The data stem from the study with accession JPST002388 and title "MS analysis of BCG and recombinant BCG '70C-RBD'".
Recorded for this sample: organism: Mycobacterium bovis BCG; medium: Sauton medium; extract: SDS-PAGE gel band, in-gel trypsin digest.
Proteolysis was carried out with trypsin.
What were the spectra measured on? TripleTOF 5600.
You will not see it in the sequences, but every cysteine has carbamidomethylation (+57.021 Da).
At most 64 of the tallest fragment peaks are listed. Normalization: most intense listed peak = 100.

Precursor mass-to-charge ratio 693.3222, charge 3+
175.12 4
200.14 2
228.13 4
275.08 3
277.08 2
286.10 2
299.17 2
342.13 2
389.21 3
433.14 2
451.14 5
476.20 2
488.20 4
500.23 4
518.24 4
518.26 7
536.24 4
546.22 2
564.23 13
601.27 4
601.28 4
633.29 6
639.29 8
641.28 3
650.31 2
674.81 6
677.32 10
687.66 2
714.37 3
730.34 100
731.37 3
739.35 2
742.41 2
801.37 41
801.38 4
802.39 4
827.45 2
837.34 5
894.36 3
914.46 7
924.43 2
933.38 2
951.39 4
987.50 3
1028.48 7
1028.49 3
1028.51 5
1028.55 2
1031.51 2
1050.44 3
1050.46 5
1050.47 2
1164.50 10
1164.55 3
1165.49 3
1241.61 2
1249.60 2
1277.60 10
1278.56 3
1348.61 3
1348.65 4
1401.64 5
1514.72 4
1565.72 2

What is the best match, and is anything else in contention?
SSEM(+15.99)IICGGVNIAPDEVDR [99%]

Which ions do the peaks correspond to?
y1 175.12
internal NI 228.13
internal CGG 275.08
internal EM(+15.99) 277.08
b3-H2O 286.10
internal NIA 299.17
internal PDE 342.13
y3 389.21
b4-H2O 433.14
b4 451.14
b5-CH4SO 500.23
y4 518.26
a5 536.24
b5-H2O 546.22
b5 564.23
y5 633.29
b6 677.32
precursor-NH3^3 687.66
y6 730.34
y7 801.37
b7 837.34
b8 894.36
y8 914.46
b9-H2O 933.38
b9 951.39
y9 1028.49
b10 1050.46
b11 1164.50
b11 iso1 1165.49
y12 1241.61
a12 1249.60
b12 1277.60
b13 1348.61
y13 1401.64
y14 1514.72

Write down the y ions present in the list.
y1, y3, y4, y5, y6, y7, y8, y9, y12, y13 and y14.

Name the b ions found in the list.
b4, b5, b6, b7, b8, b9, b10, b11, b12 and b13.